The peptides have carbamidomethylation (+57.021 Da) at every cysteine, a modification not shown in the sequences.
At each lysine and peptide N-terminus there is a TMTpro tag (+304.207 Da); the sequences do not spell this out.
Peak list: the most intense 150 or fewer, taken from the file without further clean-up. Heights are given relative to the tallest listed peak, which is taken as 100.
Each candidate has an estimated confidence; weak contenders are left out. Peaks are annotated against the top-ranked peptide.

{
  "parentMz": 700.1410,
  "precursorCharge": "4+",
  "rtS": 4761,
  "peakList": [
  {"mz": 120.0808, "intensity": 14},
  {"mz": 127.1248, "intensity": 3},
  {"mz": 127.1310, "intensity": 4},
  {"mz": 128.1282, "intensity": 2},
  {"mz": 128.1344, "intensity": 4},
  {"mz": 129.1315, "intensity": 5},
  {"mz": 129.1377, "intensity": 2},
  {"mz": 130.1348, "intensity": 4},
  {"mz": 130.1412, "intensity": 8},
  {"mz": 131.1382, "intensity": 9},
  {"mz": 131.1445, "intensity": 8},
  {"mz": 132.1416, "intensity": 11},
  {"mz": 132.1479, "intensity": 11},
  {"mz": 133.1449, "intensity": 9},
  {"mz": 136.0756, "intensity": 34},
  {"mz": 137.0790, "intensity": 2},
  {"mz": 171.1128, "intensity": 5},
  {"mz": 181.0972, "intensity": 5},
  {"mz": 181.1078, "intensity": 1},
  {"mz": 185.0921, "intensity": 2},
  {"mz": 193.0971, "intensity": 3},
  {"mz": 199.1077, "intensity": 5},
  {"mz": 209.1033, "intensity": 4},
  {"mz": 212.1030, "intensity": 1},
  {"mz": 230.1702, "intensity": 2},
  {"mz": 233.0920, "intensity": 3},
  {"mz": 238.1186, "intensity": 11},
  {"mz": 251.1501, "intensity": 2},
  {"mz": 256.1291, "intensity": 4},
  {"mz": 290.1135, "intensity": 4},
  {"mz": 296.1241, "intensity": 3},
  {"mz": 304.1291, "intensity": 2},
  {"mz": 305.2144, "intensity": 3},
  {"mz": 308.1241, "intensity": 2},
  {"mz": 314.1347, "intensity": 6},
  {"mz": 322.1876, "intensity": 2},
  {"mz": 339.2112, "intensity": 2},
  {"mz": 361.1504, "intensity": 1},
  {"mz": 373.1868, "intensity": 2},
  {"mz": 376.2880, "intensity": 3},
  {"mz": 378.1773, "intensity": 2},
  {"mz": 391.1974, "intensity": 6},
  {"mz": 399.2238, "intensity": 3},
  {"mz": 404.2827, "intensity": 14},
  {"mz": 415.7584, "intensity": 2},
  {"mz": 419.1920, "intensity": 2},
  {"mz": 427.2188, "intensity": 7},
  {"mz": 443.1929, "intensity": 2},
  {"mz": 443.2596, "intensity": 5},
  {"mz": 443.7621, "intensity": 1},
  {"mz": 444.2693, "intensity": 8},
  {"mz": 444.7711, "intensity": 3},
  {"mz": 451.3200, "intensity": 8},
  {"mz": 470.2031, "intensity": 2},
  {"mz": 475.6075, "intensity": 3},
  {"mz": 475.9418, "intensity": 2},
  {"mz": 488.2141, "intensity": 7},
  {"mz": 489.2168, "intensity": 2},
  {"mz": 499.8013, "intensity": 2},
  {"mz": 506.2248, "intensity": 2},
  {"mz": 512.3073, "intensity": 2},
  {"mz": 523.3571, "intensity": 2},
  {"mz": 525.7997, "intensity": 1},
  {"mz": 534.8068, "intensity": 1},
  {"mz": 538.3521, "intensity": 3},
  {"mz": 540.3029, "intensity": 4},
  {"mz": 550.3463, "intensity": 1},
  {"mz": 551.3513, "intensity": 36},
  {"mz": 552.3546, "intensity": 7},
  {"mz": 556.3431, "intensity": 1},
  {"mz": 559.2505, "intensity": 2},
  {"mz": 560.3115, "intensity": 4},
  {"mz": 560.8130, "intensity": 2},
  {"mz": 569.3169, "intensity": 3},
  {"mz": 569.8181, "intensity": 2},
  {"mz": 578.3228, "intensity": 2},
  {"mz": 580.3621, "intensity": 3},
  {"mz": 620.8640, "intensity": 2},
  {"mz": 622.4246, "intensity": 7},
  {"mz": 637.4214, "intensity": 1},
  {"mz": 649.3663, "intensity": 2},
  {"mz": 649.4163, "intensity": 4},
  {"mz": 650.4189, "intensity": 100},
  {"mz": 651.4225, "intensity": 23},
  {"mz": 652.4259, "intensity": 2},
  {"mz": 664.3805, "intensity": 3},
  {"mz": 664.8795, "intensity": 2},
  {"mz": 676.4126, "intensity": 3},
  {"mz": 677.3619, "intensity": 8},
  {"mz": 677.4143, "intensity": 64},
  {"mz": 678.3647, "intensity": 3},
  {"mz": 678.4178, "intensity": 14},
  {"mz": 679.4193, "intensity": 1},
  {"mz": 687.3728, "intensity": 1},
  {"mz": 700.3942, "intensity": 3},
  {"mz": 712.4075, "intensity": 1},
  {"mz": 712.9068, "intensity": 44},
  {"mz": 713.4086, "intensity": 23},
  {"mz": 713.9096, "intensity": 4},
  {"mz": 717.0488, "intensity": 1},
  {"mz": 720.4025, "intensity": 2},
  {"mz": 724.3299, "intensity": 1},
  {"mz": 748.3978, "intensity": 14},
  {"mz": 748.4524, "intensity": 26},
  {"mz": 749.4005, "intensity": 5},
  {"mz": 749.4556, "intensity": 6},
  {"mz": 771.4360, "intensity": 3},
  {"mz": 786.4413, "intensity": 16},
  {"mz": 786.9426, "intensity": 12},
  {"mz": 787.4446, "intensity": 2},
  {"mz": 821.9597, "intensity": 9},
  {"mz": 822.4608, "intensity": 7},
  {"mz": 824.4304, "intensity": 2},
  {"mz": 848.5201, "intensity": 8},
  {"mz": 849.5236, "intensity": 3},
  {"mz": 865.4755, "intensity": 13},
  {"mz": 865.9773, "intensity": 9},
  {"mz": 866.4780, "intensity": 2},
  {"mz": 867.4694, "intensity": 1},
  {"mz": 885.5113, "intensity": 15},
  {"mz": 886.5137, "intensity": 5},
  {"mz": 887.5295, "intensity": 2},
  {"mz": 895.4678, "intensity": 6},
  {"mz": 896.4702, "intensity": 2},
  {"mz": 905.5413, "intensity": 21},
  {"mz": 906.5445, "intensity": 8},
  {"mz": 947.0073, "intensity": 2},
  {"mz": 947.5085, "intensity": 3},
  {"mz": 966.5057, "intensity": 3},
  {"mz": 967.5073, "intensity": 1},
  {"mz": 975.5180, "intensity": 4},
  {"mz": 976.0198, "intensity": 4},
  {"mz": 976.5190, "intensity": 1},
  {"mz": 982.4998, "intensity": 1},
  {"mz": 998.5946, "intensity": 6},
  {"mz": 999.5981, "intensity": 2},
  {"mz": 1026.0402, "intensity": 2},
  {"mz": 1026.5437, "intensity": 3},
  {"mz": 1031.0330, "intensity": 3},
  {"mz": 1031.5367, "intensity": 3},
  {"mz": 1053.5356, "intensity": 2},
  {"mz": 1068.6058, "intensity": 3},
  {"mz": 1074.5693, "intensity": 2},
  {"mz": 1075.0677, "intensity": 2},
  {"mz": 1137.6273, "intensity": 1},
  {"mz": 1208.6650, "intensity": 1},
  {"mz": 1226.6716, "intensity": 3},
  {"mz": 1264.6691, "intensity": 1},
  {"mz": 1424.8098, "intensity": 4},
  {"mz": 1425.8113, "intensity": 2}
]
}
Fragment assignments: 451.3200: y1 +K, 580.3621: y2 +E, 677.4143: y3 +P, 339.2112: y3²⁺, 748.4524: y4 +A, 885.5113: y5 +H, 443.2596: y5²⁺, 998.5946: y6 +L, 499.8013: y6²⁺, 556.3431: y7²⁺ +I, 620.8640: y8²⁺ +E, 664.3805: y9²⁺ +S, 1424.8098: y10 +P, 712.9068: y10²⁺, 475.6075: y10³⁺, 786.4413: y11²⁺ +F, 821.9597: y12²⁺ +A, 865.4755: y13²⁺ +S, 947.0073: y14²⁺ +Y, 975.5180: y15²⁺ +G, 1026.0402: y16²⁺ +T, 1074.5693: y17²⁺ +P, 404.2827: b1 +V, 551.3513: b2 +F, 650.4189: b3 +V, 848.5201: b5 +PT, 905.5413: b6 +G, 1068.6058: b7 +Y, 1226.6716: b9 +SA, 966.5057: y15-H2O²⁺, 887.5295: b6-H2O, 1137.6273: b8-H2O, 1208.6650: b9-H2O, 376.2880: a1, 523.3571: a2, 622.4246: a3, 171.1128: int PT-CO, 181.0972: int PT-H2O, 181.1078: int HA-CO, 185.0921: int PS, 199.1077: int PT, 209.1033: int HA, 238.1186: int PTG-H2O, 251.1501: int LH, 256.1291: int PTG, 290.1135: int GYS-H2O, 296.1241: int PSE-H2O, 308.1241: int GYS, 314.1347: int PSE, 322.1876: int LHA, 419.1920: int PTGY, 427.2188: int PSEI, 506.2248: int PTGYS, 540.3029: int PSEIL, 677.3619: int PSEILH, 120.0808: imm(F), 136.0756: imm(Y), 305.2144: intact tag, 127.1248: reporter, 127.1310: reporter, 128.1282: reporter, 128.1344: reporter, 129.1315: reporter, 129.1377: reporter, 130.1348: reporter, 130.1412: reporter, 131.1382: reporter, 131.1445: reporter, 132.1416: reporter, 132.1479: reporter, 133.1449: reporter, 137.0790: imm(Y) M+1, 443.7621: y5²⁺ M+1, 475.9418: y10³⁺ M+1, 552.3546: b2 M+1, 651.4225: b3 M+1, 652.4259: b3 M+2, 664.8795: y9²⁺ M+1, 678.3647: int PSEILH M+1, 678.4178: y3 M+1, 679.4193: y3 M+2, 713.4086: y10²⁺ M+1, 713.9096: y10²⁺ M+2, 749.4556: y4 M+1, 786.9426: y11²⁺ M+1, 787.4446: y11²⁺ M+2, 822.4608: y12²⁺ M+1, 849.5236: b5 M+1, 865.9773: y13²⁺ M+1, 866.4780: y13²⁺ M+2, 886.5137: y5 M+1, 906.5445: b6 M+1, 947.5085: y14²⁺ M+1, 976.0198: y15²⁺ M+1, 976.5190: y15²⁺ M+2, 999.5981: y6 M+1, 1026.5437: y16²⁺ M+1, 1075.0677: y17²⁺ M+1, 1425.8113: y10 M+1
ID: VFVPTGYSAFPSEILHAPEK
ID confidence: 99%
Elemental formula: C120[13C]14H203N25[15N]4O35
Precursor error: +0.1 ppm
Matched intensity: 85%
Protein's organism: Mus musculus
Precursor neutral mass: 2796.535 Da
Order taken from the database: none

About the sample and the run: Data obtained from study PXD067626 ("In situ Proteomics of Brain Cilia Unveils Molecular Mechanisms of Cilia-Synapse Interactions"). The material is from Mus musculus. Conditions of this sample: extract: streptavidin-enriched biotinylated proteins; fraction: fraction 9. The proteins underwent trypsin digestion. Ion dissociation was performed by HCD.